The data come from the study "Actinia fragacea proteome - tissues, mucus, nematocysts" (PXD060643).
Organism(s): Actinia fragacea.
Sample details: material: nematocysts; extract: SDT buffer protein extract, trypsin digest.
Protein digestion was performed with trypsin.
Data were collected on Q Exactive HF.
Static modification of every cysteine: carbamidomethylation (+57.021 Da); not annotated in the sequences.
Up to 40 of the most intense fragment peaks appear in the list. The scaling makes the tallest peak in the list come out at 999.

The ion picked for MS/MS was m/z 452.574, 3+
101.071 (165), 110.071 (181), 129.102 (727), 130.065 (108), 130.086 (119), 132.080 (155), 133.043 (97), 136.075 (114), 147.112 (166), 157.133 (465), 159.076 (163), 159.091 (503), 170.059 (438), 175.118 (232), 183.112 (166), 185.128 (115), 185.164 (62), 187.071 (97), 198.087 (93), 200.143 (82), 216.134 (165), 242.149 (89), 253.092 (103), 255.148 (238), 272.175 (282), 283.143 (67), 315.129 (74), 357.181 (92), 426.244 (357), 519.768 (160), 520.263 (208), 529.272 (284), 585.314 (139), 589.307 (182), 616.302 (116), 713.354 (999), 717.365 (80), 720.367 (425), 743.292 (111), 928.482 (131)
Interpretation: unidentified